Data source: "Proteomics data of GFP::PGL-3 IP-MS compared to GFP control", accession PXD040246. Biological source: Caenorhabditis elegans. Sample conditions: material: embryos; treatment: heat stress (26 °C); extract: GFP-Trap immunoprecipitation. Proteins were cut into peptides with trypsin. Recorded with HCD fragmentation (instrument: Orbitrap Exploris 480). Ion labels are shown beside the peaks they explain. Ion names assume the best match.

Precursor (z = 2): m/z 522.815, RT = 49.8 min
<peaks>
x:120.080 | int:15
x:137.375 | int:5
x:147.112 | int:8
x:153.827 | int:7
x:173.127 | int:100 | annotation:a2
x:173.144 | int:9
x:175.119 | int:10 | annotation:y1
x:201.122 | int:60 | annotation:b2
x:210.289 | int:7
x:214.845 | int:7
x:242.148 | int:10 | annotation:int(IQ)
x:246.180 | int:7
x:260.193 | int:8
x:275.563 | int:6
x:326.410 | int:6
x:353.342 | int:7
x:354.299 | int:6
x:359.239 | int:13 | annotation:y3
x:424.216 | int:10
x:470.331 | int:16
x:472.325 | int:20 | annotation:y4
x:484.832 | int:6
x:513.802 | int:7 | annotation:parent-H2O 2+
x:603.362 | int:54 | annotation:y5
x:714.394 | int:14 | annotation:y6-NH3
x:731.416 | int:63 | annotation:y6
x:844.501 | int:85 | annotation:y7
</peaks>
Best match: TVIQMLALR
Confidence: 99%
Elemental formula: C46H85N13O12S
Share of listed intensity explained: 77%
Backbone bonds with an ion: 6 of 8
Neutral mass: 1043.615 Da
Order not fixed by the main ion series: T1-V2, A7-L8